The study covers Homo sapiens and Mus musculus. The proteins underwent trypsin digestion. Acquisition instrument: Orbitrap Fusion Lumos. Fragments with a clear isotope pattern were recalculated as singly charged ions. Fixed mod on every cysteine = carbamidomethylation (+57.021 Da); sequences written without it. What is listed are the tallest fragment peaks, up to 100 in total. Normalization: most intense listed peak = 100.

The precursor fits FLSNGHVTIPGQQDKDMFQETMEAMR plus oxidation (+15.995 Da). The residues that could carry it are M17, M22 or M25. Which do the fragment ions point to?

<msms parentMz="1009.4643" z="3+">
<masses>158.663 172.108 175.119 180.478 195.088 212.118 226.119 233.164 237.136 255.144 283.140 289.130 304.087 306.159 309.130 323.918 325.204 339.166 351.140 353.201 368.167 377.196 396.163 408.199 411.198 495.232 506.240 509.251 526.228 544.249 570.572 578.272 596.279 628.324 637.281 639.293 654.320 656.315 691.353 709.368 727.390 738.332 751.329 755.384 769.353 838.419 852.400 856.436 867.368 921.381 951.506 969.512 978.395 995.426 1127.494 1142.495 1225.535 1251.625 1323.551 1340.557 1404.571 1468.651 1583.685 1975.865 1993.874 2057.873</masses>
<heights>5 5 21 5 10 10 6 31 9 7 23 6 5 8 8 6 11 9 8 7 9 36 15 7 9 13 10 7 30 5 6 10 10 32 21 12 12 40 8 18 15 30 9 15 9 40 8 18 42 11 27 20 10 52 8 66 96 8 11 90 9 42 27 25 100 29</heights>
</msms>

The site that agrees with y7 at 867.368, y8 at 995.426 and y9 at 1142.495 is M17 and not M22. y7 at 867.368, y8 at 995.426 and y9 at 1142.495: consistent with M17, not with M25. The modified site is M17, giving FLSNGHVTIPGQQDKDM[+15.9949]FQETMEAMR.

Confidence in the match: 99%
Assignments: {"175.12": "y1", "195.09": "GH internal", "233.16": "a2", "237.14": "HV internal", "283.14": "PGQ internal", "289.13": "y2-NH3", "306.16": "y2", "309.13": "NGH internal", "377.20": "y3", "396.16": "SNGH internal", "408.20": "NGHV internal", "411.20": "PGQQ internal", "506.24": "y4", "526.23": "PGQQD internal", "628.32": "a6", "637.28": "y5", "639.29": "b6-NH3", "654.32": "PGQQDK internal", "656.32": "b6", "727.39": "a7", "738.33": "y6", "755.38": "b7", "838.42": "b8-H2O", "856.44": "b8", "867.37": "y7", "951.51": "b9-H2O", "969.51": "b9", "978.40": "y8-NH3", "995.43": "y8", "1127.49": "y19-H2O²⁺", "1142.50": "y9", "1225.54": "y10-CH4SO", "1340.56": "y11-CH4SO", "1404.57": "y11", "1468.65": "y12-CH4SO", "1583.69": "y13-CH4SO", "1993.87": "y17-CH4SO", "2057.87": "y17"}